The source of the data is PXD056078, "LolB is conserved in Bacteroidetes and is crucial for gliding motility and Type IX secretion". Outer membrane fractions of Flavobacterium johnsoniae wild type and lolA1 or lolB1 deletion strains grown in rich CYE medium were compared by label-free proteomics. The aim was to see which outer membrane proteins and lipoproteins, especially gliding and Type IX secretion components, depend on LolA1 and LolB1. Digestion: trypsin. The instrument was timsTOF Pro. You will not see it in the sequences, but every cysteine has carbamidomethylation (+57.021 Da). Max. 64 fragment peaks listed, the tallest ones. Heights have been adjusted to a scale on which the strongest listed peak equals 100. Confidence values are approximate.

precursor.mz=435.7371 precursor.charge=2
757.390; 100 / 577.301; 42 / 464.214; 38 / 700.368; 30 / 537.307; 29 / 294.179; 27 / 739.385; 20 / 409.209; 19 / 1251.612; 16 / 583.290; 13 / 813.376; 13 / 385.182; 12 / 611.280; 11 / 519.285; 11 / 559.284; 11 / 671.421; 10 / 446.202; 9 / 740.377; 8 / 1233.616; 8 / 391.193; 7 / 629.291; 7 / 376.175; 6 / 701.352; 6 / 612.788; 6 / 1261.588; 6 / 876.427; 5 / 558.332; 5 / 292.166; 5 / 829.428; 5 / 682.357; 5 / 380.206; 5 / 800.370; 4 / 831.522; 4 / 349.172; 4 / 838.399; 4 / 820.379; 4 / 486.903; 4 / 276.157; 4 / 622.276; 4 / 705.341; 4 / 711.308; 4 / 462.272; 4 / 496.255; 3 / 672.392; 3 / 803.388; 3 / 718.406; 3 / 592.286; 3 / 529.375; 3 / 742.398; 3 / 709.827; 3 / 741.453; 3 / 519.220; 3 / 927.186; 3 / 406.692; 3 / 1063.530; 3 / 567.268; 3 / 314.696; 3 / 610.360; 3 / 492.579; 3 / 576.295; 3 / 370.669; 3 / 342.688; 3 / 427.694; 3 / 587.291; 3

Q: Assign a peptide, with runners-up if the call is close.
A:
1. LGYKDFK	secure

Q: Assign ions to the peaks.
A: {"292.166": "int YK", "294.179": "y2", "409.209": "y3", "462.272": "b4", "464.214": "int GYKD", "537.307": "y4", "559.284": "b5-18", "577.301": "b5", "682.357": "y5-18", "700.368": "y5", "739.385": "y6-18", "757.390": "y6"}

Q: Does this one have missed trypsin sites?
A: Missed after K4; count 1.

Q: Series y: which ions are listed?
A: y2, y3, y4, y5 and y6.